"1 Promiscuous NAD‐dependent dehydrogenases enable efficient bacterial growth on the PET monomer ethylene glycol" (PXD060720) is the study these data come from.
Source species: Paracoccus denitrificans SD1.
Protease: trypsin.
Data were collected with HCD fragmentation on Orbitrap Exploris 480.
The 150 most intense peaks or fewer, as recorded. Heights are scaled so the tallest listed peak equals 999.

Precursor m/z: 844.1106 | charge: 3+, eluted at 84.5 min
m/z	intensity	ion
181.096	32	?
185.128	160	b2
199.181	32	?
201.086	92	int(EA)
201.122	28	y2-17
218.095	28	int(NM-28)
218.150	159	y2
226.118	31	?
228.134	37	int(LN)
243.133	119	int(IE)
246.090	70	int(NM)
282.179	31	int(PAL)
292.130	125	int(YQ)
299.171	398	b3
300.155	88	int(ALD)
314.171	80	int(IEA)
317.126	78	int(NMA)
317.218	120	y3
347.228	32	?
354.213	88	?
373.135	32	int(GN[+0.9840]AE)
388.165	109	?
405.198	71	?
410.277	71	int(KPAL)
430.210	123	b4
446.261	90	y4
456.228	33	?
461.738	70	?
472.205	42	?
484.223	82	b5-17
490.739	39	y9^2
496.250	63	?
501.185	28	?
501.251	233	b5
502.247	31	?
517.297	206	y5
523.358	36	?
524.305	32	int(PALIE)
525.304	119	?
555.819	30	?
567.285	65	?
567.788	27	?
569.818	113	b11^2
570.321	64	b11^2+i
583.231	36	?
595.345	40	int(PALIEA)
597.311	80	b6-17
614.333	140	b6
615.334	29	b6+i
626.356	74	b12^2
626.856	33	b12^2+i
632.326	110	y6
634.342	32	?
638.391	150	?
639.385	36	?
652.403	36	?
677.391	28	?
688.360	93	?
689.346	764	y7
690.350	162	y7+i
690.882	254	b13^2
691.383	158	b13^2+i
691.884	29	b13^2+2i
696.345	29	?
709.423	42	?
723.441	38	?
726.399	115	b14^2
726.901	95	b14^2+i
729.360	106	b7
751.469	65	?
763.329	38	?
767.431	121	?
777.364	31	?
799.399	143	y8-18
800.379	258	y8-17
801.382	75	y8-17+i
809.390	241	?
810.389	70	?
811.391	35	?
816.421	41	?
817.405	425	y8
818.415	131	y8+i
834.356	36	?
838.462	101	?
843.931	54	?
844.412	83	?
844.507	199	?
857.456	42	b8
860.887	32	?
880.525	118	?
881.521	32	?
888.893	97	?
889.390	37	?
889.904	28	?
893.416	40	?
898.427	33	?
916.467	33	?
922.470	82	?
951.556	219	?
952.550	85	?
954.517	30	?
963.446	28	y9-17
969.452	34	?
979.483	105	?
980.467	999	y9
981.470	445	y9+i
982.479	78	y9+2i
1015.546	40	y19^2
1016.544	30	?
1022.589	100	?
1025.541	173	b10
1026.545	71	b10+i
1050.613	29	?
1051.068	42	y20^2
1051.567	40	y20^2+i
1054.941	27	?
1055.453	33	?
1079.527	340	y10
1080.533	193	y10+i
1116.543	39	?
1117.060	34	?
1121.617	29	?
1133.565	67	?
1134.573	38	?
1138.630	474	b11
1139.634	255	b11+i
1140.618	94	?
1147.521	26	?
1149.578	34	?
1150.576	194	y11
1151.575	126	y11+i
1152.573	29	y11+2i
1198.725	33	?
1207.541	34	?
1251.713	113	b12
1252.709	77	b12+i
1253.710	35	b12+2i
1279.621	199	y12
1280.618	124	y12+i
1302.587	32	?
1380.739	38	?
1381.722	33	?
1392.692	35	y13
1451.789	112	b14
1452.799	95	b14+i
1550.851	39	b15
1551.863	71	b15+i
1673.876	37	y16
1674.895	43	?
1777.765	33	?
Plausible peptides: {"ALNMALDKPALIEAVYQGN[+0.9840]AEVAK": 0.99}
PTMs: deamidation on N19
Molecular formula: C112H184N28O36S
Intensity explained: 70%
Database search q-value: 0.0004
Organism: Paracoccus denitrificans